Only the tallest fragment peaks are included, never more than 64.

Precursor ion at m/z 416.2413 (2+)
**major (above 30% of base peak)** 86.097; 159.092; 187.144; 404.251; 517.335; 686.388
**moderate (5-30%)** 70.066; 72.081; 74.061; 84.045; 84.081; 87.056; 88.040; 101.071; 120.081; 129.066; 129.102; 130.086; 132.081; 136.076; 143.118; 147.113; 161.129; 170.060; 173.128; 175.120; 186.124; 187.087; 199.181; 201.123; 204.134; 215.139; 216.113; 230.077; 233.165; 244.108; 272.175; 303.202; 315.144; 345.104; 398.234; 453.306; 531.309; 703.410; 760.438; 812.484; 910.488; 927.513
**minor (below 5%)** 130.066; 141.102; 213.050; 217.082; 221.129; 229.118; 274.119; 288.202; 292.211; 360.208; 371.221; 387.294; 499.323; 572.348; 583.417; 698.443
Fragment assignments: 72.081 Imm-V; 74.061 Imm-T; 84.081 Imm-K-17; 86.097 Imm-L/I; 101.071 a2; 129.066 b2; 129.102 y1-18; 130.086 y1-17; 147.113 y1; 159.092 Imm-W; 173.128 internal-TV-28; 186.124 y2-18; 187.144 internal-LT-28; 201.123 internal-TV; 204.134 y2; 215.139 internal-LT; 216.113 internal-GW-28; 244.108 internal-GW; 303.202 y3; 315.144 b3; 404.251 y4; 499.323 y5-18; 517.335 y5; 686.388 y6-17; 703.410 y6; 760.438 y7
Suggested sequence: AGWLTVGK
Match confidence: 99%
PTMs: none
Chemical formula: C39H62N10O10
Monoisotopic mass: 830.4650 Da
Bond coverage: 7 of 7
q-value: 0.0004
Stretches of unproven order: none

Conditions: The sample was prepared from Arabidopsis thaliana. Conditions of this sample: strain: Col-0; material: root; treatment: biotin 150 µM, 1 h; extract: streptavidin pull-down of biotinylated proteins. Protein cleavage by trypsin. Acquired on Q Exactive HF. Where isotope peaks gave a fragment's charge, it was converted to its singly charged m/z.